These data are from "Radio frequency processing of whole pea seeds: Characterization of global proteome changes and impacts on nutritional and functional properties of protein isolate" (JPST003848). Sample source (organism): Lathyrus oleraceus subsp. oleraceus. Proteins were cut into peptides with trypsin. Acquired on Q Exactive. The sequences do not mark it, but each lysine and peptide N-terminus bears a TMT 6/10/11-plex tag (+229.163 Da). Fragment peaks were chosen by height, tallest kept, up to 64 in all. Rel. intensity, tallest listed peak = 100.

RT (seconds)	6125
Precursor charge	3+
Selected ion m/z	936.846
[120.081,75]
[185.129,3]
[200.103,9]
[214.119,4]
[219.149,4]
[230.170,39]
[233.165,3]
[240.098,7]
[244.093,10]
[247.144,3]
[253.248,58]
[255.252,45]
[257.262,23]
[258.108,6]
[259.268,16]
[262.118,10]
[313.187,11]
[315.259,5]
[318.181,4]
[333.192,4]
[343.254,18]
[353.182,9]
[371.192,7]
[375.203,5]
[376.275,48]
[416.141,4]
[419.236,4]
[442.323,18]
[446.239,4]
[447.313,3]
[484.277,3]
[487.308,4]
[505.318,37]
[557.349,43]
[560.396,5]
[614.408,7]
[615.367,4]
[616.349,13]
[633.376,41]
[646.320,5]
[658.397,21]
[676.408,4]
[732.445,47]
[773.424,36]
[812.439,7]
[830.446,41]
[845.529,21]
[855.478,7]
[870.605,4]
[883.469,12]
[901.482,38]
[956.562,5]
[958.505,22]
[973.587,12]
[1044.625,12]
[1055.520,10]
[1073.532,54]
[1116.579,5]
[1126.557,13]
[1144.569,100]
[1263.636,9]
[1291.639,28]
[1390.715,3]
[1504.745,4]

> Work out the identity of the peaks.
m/z 376.275: y1
m/z 505.318: y2
m/z 633.376: y3
m/z 732.445: y4
m/z 845.529: y5
m/z 973.587: y6
m/z 1044.625: y7
m/z 343.254: b1
m/z 442.323: b2
m/z 557.349: b3
m/z 658.397: b4
m/z 773.424: b5
m/z 830.446: b6
m/z 901.482: b7
m/z 958.505: b8
m/z 1073.532: b9
m/z 1144.569: b10
m/z 1291.639: b11
m/z 1390.715: b12
m/z 1504.745: b14
m/z 487.308: y2-H2O
m/z 615.367: y3-H2O
m/z 616.349: y3-NH3
m/z 956.562: y6-NH3
m/z 812.439: b6-H2O
m/z 883.469: b7-H2O
m/z 1055.520: b9-H2O
m/z 1126.557: b10-H2O
m/z 315.259: a1
m/z 1116.579: a10
m/z 1263.636: a11
m/z 185.129: internal-LA
m/z 200.103: internal-AQ
m/z 214.119: internal-VGG
m/z 219.149: internal-FV-CO
m/z 240.098: internal-QE-H2O
m/z 244.093: internal-N(+0.98)GA
m/z 247.144: internal-FV
m/z 258.108: internal-QE
m/z 262.118: internal-GGF
m/z 313.187: internal-LAQ
m/z 318.181: internal-AFV
m/z 375.203: internal-AFVG
m/z 120.081: immonium F
m/z 230.170: tag ion

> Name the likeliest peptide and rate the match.
1) LVDTN(+0.98)GAGDAFVGGFLAQLVQEK [0.99]

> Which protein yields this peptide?
Adenosine kinase (KIW84_061963, A0A9D5A7P3, Pisum sativum), residues 288 to 310.

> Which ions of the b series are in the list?
b1, b2, b3, b4, b5, b6, b7, b8, b9, b10, b11, b12 and b14.

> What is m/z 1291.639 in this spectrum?
Ion: b11. m/z: 1291.639. Corresponds to the first 11 residues (LVDTNGAGDAF), charge 1+.